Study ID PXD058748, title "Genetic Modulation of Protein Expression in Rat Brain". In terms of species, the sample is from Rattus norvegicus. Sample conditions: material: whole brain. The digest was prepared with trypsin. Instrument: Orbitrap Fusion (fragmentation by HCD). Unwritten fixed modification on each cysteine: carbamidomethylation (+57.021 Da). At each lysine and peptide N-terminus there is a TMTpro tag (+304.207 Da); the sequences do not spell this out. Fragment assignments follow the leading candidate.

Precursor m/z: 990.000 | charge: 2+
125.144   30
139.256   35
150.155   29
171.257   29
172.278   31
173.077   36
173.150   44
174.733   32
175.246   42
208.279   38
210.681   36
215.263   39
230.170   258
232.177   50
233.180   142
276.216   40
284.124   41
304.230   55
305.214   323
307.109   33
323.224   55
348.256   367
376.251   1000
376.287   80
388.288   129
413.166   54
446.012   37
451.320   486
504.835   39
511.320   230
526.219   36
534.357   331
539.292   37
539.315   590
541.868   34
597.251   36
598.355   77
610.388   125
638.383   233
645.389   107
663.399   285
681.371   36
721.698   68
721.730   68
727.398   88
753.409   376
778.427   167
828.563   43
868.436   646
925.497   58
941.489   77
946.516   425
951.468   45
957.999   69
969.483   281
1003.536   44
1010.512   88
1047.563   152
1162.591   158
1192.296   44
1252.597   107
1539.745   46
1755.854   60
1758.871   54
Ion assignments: internal-PAD 284.124, tag ion 305.214, a1 348.256, b1 376.251, internal-PADE 413.166, y1 451.320, a2 511.320, y2-CH4SO 534.357, b2 539.315, y2 598.355, a3 610.388, b3 638.383, y3-CH4SO 663.399, y3 727.398, b4 753.409, y4-CH4SO 778.427, b5 868.436, a6 941.489, y6-CH4SO 946.516, b6-H2O 951.468, p-CH4SO 2+ 957.999, b6 969.483, y6 1010.512, y7-CH4SO 1047.563, y8-CH4SO 1162.591, b9 1252.597, y11-CH4SO 1539.745
Potential peptides:
- AYVDDTPADEM[Oxidation]K	99%
Formula: C73[13C]14H137N15[15N]4O30S
Cleavages seen: 9 of 11
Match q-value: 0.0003
Observed mass: 1977.985 Da